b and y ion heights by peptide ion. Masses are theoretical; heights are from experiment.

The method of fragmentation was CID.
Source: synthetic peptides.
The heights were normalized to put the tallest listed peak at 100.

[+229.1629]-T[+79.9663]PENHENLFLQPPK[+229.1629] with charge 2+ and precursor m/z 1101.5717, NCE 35
[376.276, 31] [y1]
[411.184, 13] [b1]
[473.328, 13] [y2]
[508.237, 2] [b2]
[570.381, 100] [y3]
[622.779, 1] [b8 2+]
[637.280, 4] [b3]
[696.313, 1] [b9 2+]
[698.440, 7] [y4]
[726.414, 2] [y10 2+]
[751.323, 5] [b4]
[752.855, 1] [b10 2+]
[811.524, 9] [y5]
[816.885, 2] [b11 2+]
[865.411, 3] [b12 2+]
[888.381, 1] [b5]
[896.483, 16] [y13 2+]
[913.937, 20] [b13 2+]
[958.592, 10] [y6]
[1017.424, 6] [b6]
[1071.676, 13] [y7]
[1131.467, 1] [b7]
[1185.719, 8] [y8]
[1244.551, 6] [b8]
[1314.762, 4] [y9]
[1391.619, 6] [b9]
[1451.821, 5] [y10]
[1504.703, 11] [b10]
[1565.864, 6] [y11]
[1632.762, 56] [b11]
[1729.815, 1] [b12]
[1791.959, 30] [y13]

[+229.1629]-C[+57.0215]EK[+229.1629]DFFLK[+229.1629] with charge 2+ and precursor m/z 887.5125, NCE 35
[376.276, 23] [y1]
[390.201, 4] [b1]
[489.360, 15] [y2]
[496.268, 10] [b4 2+]
[519.243, 6] [b2]
[569.802, 5] [b5 2+]
[628.394, 17] [y6 2+]
[636.428, 11] [y3]
[643.336, 11] [b6 2+]
[692.916, 7] [y7 2+]
[699.878, 8] [b7 2+]
[783.497, 95] [y4]
[876.501, 5] [b3]
[898.524, 8] [y5]
[991.528, 100] [b4]
[1138.597, 10] [b5]
[1255.781, 8] [y6]
[1285.665, 17] [b6]
[1384.824, 4] [y7]
[1398.749, 19] [b7]

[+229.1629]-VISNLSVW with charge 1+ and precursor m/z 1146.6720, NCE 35
[329.239, 4] [b1]
[442.323, 12] [b2]
[529.355, 10] [b3]
[643.398, 30] [b4]
[756.482, 62] [b5]
[843.514, 86] [b6]
[942.582, 100] [b7]

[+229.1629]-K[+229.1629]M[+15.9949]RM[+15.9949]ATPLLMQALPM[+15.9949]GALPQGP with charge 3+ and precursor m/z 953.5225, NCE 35
[398.203, 11] [y4]
[511.287, 2] [y5]
[710.414, 1] [b8 2+]
[766.956, 3] [b9 2+]
[832.477, 3] [b10 2+]
[883.434, 12] [y9]
[896.506, 9] [b11 2+]
[932.025, 14] [b12 2+]
[988.567, 33] [b13 2+]
[1110.611, 3] [b15 2+]
[1139.121, 1] [b16 2+]
[1174.640, 12] [b17 2+]
[1231.182, 100] [b18 2+]
[1343.738, 2] [b20 2+]

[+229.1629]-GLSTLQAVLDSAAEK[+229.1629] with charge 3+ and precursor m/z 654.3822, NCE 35
[376.276, 69] [y1]
[400.276, 1] [b2]
[481.771, 2] [y7 2+]
[487.308, 8] [b3]
[505.318, 74] [y2]
[531.306, 2] [y8 2+]
[566.824, 1] [y9 2+]
[576.355, 100] [y3]
[588.355, 8] [b4]
[630.854, 7] [y10 2+]
[647.393, 14] [y4]
[701.440, 5] [b5]
[734.425, 10] [y5]
[737.919, 2] [y12 2+]
[829.498, 7] [b6]
[849.452, 9] [y6]
[900.535, 9] [b7]
[962.536, 3] [y7]
[999.604, 15] [b8]
[1112.688, 3] [b9]
[1227.715, 2] [b10]

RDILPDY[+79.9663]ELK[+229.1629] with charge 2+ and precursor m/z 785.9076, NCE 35
[272.135, 26] [b2]
[376.276, 55] [y1]
[385.219, 32] [b3]
[477.210, 3] [b7 2+]
[488.733, 4] [y5 2+]
[489.360, 15] [y2]
[498.303, 64] [b4]
[537.260, 4] [y6 2+]
[541.731, 2] [b8 2+]
[593.802, 4] [y7 2+]
[595.356, 3] [b5]
[598.273, 3] [b9 2+]
[618.402, 6] [y3]
[650.344, 3] [y8 2+]
[707.857, 26] [y9 2+]
[710.383, 64] [b6]
[861.432, 57] [y4]
[953.413, 2] [b7]
[976.459, 10] [y5]
[1073.512, 100] [y6]
[1082.455, 10] [b8]
[1186.596, 52] [y7]
[1195.539, 18] [b9]
[1299.680, 17] [y8]
[1414.707, 21] [y9]

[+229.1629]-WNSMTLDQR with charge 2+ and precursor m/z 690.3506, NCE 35
[303.178, 53] [y2]
[416.250, 5] [b1]
[530.292, 4] [b2]
[531.289, 1] [y4]
[617.324, 4] [b3]
[632.336, 2] [y5]
[748.365, 4] [b4]
[763.377, 2] [y6]
[849.413, 6] [b5]
[850.409, 5] [y7]
[962.497, 6] [b6]
[964.452, 7] [y8]
[1077.524, 100] [b7]
[1205.582, 3] [b8]

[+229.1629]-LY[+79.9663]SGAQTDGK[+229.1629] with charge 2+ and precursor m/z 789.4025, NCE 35
[343.254, 9] [b1]
[376.276, 15] [y1]
[433.297, 100] [y2]
[548.324, 9] [y3]
[586.284, 8] [b2]
[618.279, 1] [y9 2+]
[649.372, 11] [y4]
[673.316, 7] [b3]
[730.337, 9] [b4]
[777.430, 10] [y5]
[801.375, 10] [b5]
[848.468, 6] [y6]
[905.489, 10] [y7]
[929.433, 12] [b6]
[992.521, 10] [y8]
[1030.481, 2] [b7]
[1145.508, 86] [b8]
[1202.529, 5] [b9]
[1235.551, 8] [y9]

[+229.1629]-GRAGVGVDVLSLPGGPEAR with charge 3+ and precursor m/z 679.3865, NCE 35
[246.156, 6] [y2]
[342.177, 8] [y7 2+]
[364.224, 2] [b6 2+]
[398.719, 1] [y8 2+]
[413.758, 2] [b7 2+]
[471.272, 100] [b8 2+]
[520.806, 20] [b9 2+]
[529.273, 4] [y5]
[577.348, 35] [b10 2+]
[586.294, 7] [y6]
[605.825, 4] [y12 2+]
[620.864, 32] [b11 2+]
[683.347, 46] [y7]
[725.933, 2] [b13 2+]
[727.441, 1] [b6]
[754.443, 2] [b14 2+]
[782.954, 2] [b15 2+]
[796.431, 6] [y8]
[797.433, 2] [y17 2+]
[831.480, 1] [b16 2+]
[883.463, 17] [y9]
[896.002, 13] [b17 2+]
[931.520, 4] [b18 2+]
[941.537, 6] [b8]
[996.547, 6] [y10]
[1040.605, 2] [b9]
[1095.616, 18] [y11]
[1153.689, 2] [b10]
[1240.721, 1] [b11]
[1353.805, 5] [b12]

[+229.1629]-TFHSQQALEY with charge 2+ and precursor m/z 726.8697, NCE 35
[311.124, 1] [y2]
[331.218, 2] [b1]
[415.722, 4] [b5 2+]
[424.208, 4] [y3]
[478.286, 2] [b2]
[479.751, 33] [b6 2+]
[515.269, 100] [b7 2+]
[571.811, 34] [b8 2+]
[615.345, 8] [b3]
[623.304, 3] [y5]
[636.333, 69] [b9 2+]
[702.377, 4] [b4]
[830.436, 8] [b5]
[958.494, 6] [b6]
[1029.531, 6] [b7]
[1122.521, 2] [y9]
[1142.616, 4] [b8]

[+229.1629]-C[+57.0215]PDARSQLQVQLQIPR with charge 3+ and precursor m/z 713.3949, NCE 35
[272.172, 2] [y2]
[390.201, 10] [b1]
[415.213, 1] [b5 2+]
[513.314, 1] [y4]
[522.758, 2] [b7 2+]
[579.300, 1] [b8 2+]
[602.281, 66] [b3]
[626.398, 2] [y5]
[643.330, 5] [b9 2+]
[655.383, 1] [y11 2+]
[673.318, 1] [b4]
[692.864, 17] [b10 2+]
[754.457, 5] [y6]
[756.893, 4] [b11 2+]
[768.952, 100] [y13 2+]
[813.435, 5] [b12 2+]
[826.466, 1] [y14 2+]
[853.525, 5] [y7]
[874.992, 12] [y15 2+]
[877.464, 12] [b13 2+]
[934.007, 2] [b14 2+]
[981.584, 5] [y8]
[982.533, 5] [b15 2+]
[1094.668, 1] [y9]
[1309.759, 2] [y11]